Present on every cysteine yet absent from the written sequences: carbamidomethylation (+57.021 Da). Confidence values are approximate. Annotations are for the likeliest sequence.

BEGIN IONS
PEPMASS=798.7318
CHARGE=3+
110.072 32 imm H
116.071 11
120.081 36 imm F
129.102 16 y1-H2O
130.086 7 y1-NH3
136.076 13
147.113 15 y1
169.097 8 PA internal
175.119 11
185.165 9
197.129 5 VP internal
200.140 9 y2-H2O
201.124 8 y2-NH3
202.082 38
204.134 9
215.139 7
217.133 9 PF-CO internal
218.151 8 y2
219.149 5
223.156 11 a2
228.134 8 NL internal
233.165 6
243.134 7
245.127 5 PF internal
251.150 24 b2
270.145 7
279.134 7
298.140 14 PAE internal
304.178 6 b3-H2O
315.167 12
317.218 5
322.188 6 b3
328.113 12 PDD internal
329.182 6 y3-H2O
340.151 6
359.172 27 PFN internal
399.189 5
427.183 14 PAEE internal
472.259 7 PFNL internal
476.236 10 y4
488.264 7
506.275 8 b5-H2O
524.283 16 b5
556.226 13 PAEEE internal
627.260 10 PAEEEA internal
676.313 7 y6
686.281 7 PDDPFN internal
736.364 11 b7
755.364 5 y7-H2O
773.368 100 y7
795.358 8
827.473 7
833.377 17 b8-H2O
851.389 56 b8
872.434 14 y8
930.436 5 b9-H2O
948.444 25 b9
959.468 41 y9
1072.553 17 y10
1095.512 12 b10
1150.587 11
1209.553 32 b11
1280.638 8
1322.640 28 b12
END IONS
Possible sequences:
1. HLATTPDDPFNLLSVPAEEEAK: 99%
Mods: none
Precursor error: -0.6 ppm
Share of listed intensity explained: 79%
Cleavages seen: 16 of 21
Source protein: Coatomer subunit gamma (LOC118280356, A0A2H1WIN6)
Organism: Spodoptera frugiperda
Observed mass: 2393.174 Da
Specificity: one end was not made by the enzyme

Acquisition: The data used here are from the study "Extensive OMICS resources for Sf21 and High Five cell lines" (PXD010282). The study's record names Spodoptera frugiperda and Trichoplusia ni. Sample details: strain: Sf21; material: cells; extract: tryptic peptides, high pH reversed-phase prefractionated; method: MaxQuant Andromeda peak list, HCD FTMS. Enzyme used for proteolysis: trypsin. Processing: isotope clusters collapsed and converted to charge 1; other peaks left as measured.